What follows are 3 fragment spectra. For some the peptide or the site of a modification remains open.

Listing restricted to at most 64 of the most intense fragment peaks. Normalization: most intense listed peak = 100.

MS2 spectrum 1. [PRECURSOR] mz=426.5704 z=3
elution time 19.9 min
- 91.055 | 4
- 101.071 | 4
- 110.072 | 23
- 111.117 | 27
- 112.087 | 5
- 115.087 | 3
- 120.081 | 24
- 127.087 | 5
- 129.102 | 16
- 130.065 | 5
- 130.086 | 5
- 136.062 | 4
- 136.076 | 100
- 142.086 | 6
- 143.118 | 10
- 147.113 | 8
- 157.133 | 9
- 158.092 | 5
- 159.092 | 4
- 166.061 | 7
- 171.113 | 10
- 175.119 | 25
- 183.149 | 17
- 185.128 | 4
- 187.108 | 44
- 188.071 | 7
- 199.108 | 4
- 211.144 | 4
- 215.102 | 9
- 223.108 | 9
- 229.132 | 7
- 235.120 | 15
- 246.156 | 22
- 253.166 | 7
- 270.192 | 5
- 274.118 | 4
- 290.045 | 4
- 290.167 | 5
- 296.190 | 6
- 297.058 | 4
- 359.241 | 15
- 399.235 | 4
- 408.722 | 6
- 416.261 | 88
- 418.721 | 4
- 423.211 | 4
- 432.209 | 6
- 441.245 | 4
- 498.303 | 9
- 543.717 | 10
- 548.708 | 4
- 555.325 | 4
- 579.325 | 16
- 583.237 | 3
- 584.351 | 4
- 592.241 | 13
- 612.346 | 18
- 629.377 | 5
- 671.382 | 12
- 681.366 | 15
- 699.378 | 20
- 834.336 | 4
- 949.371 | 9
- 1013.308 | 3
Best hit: IRLDGGSYGLAR
Probability correct: 50%
Close rivals: IRIDGGSYGLAR [50%]
Measured neutral mass: 1276.689 Da
Fragment assignments (best match):
  175.119 y(1)
  246.156 y(2)
  359.241 y(3)
  416.261 y(4)
  579.325 y(5)
  290.167 y(5)++
  270.192 b(2)
  498.303 b(4)
  555.325 b(5)
  612.346 b(6)
  699.378 b(7)
  158.092 y(1)-NH3
  229.132 y(2)-NH3
  399.235 y(4)-NH3
  253.166 b(2)-NH3
  127.087 b(2)-NH3++
  681.366 b(7)-H2O
  423.211 b(8)-NH3++
  584.351 a(6)
  671.382 a(7)
  143.118 GL-CO internal
  157.133 LA-CO internal
  171.113 GL internal
  185.128 LA internal
  112.087 imm. R-NH3
  136.076 imm. Y

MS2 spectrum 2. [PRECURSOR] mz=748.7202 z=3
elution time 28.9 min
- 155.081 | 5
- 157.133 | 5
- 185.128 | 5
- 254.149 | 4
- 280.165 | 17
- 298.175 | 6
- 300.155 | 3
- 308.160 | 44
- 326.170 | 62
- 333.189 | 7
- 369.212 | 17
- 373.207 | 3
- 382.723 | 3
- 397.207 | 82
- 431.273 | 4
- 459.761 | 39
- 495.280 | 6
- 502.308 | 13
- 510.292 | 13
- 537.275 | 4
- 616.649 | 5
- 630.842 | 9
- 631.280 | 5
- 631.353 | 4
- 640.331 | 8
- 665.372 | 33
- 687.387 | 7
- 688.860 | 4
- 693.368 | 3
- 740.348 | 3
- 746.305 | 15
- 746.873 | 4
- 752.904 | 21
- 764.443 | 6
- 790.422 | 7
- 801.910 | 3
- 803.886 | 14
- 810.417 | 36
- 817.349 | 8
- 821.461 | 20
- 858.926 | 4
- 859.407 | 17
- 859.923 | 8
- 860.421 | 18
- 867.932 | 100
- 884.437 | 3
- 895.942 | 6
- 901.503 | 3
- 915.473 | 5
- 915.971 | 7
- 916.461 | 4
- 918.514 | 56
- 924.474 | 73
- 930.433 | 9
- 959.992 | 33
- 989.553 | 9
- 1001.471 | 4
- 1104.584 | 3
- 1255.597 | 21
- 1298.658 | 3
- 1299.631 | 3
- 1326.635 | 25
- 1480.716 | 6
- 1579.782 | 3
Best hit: (pyro)-QTLALDDMLRDAPGVYAQRK
Probability correct: 99%
Close rivals: none
Modifications: cyclisation to pyroglutamate on the N-terminus | Calculated monoisotopic mass: 2243.1369 Da | Mass error: +0.9 ppm | Measured neutral mass: 2243.139 Da
Fragment assignments:
  431.273 y(3)
  502.308 y(4)
  665.372 y(5)
  333.189 y(5)++
  764.443 y(6)
  382.723 y(6)++
  821.461 y(7)
  918.514 y(8)
  459.761 y(8)++
  989.553 y(9)
  495.280 y(9)++
  1104.584 y(10)
  630.842 y(11)++
  687.387 y(12)++
  752.904 y(13)++
  810.417 y(14)++
  867.932 y(15)++
  924.474 y(16)++
  959.992 y(17)++
  640.331 y(17)+++
  326.170 b(3)
  397.207 b(4)
  510.292 b(5)
  740.348 b(7)
  1255.597 b(11)
  1326.635 b(12)
  1480.716 b(14)
  1579.782 b(15)
  801.910 y(14)-NH3++
  858.926 y(15)-H2O++
  915.473 y(16)-H2O++
  308.160 b(3)-H2O
  298.175 a(3)
  369.212 a(4)
  155.081 PG internal
  157.133 LA-CO internal
  185.128 LA internal
  254.149 PGV internal
  300.155 ALD internal
  915.971 y(16)-H2O++ 13C

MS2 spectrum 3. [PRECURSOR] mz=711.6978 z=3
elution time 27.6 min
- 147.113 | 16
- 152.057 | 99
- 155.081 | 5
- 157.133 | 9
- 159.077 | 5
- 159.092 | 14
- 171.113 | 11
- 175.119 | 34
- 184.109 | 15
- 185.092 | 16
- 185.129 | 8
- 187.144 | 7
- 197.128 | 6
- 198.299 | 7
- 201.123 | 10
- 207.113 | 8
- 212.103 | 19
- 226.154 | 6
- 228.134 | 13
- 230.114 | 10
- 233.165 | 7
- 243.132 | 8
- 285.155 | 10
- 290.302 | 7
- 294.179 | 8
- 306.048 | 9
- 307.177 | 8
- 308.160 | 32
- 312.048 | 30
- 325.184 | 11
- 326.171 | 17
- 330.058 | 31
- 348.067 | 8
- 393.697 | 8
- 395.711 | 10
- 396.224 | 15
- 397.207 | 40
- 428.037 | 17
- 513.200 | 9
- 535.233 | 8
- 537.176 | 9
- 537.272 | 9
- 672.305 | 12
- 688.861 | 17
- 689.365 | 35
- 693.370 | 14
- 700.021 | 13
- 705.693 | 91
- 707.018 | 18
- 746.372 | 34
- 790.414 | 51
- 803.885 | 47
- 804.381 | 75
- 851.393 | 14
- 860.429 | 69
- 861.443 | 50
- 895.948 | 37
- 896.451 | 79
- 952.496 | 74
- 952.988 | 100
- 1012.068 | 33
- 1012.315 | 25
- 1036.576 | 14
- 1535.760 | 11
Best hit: QTLALDDMLRDAPGVYAQR
Probability correct: 99%
Close rivals: none
Modifications: none | Calculated monoisotopic mass: 2132.0684 Da | Mass error: +1.5 ppm | Measured neutral mass: 2132.072 Da
Fragment assignments:
  175.119 y(1)
  537.272 y(4)
  693.370 y(6)
  790.414 y(7)
  395.711 y(7)++
  861.443 y(8)
  688.861 y(12)++
  746.372 y(13)++
  803.885 y(14)++
  860.429 y(15)++
  895.948 y(16)++
  952.496 y(17)++
  230.114 b(2)
  212.103 b(2)-H2O
  325.184 b(3)-H2O
  326.171 b(3)-NH3
  396.224 b(4)-H2O
  397.207 b(4)-NH3
  705.693 p-H2O+++
  155.081 PG internal
  157.133 LA-CO internal
  185.129 LA internal
  804.381 y(14)++ 13C
  896.451 y(16)++ 13C

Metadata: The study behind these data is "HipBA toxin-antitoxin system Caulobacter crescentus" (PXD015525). Sample: Caulobacter vibrioides NA1000. The peptides result from digestion with trypsin. Note that the data were acquired on Q Exactive with HCD fragmentation.